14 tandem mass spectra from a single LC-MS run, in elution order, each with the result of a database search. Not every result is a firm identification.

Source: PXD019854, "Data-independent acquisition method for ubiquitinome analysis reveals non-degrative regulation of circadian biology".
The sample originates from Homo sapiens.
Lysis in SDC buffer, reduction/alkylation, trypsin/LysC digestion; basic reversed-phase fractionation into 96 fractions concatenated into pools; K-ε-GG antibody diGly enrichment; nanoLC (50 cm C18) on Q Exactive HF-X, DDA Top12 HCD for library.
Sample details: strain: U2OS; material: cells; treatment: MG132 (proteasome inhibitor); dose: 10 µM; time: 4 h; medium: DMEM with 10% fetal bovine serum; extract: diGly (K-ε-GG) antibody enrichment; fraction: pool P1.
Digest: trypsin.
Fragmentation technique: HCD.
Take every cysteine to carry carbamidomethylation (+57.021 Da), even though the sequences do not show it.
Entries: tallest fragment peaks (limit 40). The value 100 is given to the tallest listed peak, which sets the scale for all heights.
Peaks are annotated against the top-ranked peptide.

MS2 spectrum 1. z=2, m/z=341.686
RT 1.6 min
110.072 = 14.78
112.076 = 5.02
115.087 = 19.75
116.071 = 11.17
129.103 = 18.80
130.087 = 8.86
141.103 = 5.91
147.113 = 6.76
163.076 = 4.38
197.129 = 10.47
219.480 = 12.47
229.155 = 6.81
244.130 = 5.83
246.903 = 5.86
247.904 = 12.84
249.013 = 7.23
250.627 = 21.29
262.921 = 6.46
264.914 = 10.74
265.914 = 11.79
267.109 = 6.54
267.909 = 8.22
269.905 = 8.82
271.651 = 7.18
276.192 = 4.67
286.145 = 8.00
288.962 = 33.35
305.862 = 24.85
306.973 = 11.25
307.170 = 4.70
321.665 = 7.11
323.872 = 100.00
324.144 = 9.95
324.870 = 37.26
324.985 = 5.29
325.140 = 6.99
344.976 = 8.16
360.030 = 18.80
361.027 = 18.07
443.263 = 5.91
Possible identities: unassigned
Measured neutral mass: 681.357 Da

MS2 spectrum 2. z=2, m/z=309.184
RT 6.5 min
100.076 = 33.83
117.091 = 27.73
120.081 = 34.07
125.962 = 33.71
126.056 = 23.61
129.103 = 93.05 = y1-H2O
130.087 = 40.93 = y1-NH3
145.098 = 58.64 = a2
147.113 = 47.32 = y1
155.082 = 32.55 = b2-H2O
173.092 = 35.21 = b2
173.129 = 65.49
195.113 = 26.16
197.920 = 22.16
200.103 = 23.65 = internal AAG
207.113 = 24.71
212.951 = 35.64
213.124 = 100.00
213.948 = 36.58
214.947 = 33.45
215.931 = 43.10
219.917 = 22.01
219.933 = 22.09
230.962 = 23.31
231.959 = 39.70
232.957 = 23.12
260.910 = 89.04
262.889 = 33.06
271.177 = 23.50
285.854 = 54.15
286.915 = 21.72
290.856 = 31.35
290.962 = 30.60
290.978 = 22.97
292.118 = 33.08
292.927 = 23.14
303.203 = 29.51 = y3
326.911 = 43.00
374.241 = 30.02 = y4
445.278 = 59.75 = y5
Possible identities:
1. ATAAGVK (80%)
Measured neutral mass: 616.353 Da

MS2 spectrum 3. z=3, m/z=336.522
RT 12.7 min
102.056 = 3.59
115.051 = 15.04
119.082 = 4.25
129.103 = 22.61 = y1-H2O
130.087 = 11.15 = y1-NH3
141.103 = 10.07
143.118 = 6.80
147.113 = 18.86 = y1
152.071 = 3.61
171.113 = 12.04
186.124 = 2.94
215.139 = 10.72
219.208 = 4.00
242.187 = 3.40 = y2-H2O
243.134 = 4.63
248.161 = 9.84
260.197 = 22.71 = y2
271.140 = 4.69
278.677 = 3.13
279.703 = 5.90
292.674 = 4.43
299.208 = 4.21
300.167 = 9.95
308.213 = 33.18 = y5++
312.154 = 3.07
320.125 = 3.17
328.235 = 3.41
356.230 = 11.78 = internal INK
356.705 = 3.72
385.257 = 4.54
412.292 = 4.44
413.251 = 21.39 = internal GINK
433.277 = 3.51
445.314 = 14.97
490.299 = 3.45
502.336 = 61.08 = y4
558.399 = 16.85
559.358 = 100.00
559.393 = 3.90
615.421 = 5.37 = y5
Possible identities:
1. DYGGINKLK (75%)
Measured neutral mass: 1006.544 Da

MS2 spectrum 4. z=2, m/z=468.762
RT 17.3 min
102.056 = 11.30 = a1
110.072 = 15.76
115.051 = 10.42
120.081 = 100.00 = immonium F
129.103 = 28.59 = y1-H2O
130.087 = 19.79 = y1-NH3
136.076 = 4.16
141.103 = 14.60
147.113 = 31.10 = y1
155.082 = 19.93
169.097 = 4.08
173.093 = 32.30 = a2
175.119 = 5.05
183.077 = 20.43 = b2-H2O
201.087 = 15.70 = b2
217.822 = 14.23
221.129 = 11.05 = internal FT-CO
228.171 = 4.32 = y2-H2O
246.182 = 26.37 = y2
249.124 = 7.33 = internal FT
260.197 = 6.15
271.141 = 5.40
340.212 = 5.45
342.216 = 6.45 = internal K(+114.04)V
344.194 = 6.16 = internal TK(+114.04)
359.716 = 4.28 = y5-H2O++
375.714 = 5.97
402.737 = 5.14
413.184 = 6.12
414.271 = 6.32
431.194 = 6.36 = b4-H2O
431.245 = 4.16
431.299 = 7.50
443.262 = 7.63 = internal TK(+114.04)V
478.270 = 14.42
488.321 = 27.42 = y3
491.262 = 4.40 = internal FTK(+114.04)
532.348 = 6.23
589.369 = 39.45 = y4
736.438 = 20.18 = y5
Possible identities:
1. EAFTK(+114.04)VK (95%)
Modifications: a diglycine remnant of ubiquitin on K5 | Chemical formula: C42H69N11O13 | Monoisotopic mass: 935.5076 Da | Bond coverage: 5 of 6 | Source protein: Centrosome-associated protein 350 (CEP350, Q5VT06) | Measured neutral mass: 935.509 Da

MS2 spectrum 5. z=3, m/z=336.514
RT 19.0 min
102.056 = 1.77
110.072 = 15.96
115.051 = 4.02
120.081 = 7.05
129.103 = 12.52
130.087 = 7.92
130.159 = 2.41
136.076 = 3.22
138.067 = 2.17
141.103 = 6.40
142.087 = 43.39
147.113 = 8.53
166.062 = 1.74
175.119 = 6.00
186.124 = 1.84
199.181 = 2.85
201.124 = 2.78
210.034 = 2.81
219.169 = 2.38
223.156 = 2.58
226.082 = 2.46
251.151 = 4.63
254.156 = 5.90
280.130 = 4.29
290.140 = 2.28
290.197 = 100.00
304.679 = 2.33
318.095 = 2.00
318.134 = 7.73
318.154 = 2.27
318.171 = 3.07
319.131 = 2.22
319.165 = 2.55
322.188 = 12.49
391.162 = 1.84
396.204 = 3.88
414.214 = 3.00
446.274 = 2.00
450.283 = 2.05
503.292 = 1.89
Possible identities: unidentified
Measured neutral mass: 1006.520 Da

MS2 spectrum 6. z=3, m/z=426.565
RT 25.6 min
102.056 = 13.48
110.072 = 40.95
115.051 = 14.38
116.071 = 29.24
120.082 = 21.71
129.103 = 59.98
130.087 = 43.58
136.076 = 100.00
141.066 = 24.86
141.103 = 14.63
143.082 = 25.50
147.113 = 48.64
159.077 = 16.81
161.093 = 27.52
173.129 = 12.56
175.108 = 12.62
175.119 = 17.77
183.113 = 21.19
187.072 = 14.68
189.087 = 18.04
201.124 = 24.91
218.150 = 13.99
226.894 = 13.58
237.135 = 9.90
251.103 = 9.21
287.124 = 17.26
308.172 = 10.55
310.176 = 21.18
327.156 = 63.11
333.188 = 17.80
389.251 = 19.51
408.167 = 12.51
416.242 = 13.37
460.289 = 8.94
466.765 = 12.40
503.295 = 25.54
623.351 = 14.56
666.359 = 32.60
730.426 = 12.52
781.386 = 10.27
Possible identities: no confident match
Measured neutral mass: 1276.673 Da

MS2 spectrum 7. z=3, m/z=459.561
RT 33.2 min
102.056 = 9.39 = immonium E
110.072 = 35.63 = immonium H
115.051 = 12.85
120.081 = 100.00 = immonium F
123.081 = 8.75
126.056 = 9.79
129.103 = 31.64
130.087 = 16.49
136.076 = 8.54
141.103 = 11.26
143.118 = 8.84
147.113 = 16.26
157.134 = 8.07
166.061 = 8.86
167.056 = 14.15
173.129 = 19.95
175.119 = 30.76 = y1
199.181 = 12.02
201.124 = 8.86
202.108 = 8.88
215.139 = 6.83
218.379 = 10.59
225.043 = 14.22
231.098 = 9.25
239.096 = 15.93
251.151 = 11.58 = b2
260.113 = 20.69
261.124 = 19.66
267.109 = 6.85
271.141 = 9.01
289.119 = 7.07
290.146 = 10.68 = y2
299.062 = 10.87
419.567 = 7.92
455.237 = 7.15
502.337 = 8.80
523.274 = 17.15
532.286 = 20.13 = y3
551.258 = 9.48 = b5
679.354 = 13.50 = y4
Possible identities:
1. IHENGFFK(+114.04)DR (85%)
Modifications: a diglycine remnant of ubiquitin on K8 | Chemical formula: C61H89N19O18 | Monoisotopic mass: 1375.6633 Da | Bond coverage: 6 of 9 | Measured neutral mass: 1375.661 Da

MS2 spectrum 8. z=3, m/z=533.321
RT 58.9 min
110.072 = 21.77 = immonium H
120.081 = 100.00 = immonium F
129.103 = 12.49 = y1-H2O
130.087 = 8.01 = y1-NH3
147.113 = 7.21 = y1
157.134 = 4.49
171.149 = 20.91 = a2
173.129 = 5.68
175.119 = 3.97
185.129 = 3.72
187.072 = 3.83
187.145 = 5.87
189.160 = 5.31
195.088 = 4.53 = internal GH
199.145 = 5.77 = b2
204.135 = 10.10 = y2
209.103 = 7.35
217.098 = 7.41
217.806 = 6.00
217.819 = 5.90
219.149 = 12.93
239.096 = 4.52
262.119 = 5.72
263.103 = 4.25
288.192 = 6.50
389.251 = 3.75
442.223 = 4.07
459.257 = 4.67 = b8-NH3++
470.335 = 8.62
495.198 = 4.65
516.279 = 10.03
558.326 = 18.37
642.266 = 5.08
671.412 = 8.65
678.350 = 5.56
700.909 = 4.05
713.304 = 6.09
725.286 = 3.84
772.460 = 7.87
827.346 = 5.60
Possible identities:
1. VVVTGHK(+114.04)VLFTVGK (60%)
Measured neutral mass: 1596.941 Da

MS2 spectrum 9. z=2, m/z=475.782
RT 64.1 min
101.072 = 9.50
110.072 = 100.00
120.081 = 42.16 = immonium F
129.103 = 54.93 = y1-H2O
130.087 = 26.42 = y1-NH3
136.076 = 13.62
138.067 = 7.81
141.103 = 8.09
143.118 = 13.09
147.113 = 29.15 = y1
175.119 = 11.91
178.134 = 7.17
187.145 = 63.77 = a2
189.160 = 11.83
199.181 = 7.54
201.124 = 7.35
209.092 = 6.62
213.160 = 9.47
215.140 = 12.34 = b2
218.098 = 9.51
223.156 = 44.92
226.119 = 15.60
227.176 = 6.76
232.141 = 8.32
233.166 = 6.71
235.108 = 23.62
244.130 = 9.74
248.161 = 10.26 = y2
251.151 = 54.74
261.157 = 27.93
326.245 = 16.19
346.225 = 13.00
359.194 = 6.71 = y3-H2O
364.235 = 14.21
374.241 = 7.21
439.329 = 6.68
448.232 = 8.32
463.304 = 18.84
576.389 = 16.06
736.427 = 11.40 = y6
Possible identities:
1. TIIFVETK (30%)
Measured neutral mass: 949.549 Da
Looks chimeric with: HLIVLINK [z=2] - 251.151 -> b2, 261.157 -> y2, 364.235 -> b3, 374.241 -> y3, 463.304 -> b4, 576.389 -> b5

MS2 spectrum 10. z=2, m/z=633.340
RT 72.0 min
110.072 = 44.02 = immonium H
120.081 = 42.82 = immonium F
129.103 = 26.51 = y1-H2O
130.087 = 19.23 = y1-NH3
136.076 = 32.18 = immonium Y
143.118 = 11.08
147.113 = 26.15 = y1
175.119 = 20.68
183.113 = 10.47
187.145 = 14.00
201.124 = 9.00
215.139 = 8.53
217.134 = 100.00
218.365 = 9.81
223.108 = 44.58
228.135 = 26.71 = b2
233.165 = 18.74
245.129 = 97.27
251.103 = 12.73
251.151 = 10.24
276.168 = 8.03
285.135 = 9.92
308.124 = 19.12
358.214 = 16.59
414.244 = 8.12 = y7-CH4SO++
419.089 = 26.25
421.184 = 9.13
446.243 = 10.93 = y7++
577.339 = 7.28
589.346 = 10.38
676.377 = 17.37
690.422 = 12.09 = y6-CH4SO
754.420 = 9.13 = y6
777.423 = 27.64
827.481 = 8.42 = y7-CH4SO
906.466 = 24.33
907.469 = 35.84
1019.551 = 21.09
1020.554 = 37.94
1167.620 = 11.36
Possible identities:
1. LNFHLYM(+15.99)ALK (85%)
Modifications: oxidation on M7 | Chemical formula: C60H92N14O14S | Monoisotopic mass: 1264.6638 Da | Bond coverage: 4 of 9 | Source protein: Bystin (BYSL, Q13895) | Measured neutral mass: 1264.665 Da

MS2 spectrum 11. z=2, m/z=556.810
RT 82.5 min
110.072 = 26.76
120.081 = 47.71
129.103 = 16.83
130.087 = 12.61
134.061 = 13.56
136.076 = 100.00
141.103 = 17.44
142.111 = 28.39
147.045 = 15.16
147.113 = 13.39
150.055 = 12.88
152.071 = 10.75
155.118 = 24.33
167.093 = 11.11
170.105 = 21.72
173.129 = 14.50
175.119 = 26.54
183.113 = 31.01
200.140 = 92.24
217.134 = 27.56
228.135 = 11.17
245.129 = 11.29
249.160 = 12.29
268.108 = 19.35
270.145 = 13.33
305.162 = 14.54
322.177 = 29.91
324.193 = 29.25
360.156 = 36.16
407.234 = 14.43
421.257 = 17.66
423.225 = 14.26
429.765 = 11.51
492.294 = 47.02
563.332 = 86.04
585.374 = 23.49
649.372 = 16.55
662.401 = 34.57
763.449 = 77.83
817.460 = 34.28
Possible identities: unidentified
Measured neutral mass: 1111.605 Da

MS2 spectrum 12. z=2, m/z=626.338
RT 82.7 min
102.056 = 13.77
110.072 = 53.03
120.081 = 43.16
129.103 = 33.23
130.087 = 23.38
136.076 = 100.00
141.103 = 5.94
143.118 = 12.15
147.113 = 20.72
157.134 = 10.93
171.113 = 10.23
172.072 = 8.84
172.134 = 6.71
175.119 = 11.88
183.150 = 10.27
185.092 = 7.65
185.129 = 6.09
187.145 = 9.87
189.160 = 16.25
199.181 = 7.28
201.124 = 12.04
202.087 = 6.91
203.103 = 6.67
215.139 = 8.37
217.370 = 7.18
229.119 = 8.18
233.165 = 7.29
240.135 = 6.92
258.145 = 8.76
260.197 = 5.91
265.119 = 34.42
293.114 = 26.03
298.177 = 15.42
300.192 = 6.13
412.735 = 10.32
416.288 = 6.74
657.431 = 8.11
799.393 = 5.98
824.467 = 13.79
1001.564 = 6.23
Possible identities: unknown
Measured neutral mass: 1250.661 Da

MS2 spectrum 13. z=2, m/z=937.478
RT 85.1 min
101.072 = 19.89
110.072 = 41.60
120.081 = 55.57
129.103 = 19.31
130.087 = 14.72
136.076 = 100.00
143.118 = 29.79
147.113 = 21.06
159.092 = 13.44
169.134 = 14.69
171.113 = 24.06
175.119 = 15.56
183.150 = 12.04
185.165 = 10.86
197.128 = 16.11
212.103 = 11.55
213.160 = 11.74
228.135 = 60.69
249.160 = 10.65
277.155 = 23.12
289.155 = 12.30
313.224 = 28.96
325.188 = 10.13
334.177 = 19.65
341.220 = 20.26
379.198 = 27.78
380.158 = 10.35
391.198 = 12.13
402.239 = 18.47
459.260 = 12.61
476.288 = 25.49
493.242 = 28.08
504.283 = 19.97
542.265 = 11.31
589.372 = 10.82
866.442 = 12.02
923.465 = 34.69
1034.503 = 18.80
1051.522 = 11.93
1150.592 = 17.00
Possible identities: none found
Measured neutral mass: 1872.941 Da

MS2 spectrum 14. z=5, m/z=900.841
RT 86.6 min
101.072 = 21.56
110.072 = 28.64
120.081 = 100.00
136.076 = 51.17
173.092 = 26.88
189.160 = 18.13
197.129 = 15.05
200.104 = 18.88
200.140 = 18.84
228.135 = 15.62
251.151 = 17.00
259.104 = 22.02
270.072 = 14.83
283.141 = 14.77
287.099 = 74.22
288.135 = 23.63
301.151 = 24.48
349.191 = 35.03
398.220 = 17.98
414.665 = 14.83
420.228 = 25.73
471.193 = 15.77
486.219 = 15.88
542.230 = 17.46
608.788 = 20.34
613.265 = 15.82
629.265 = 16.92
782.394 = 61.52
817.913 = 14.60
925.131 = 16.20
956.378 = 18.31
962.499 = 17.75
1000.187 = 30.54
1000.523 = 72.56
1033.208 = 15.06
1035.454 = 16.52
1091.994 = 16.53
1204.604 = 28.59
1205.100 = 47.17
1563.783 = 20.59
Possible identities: unidentified
Measured neutral mass: 4499.169 Da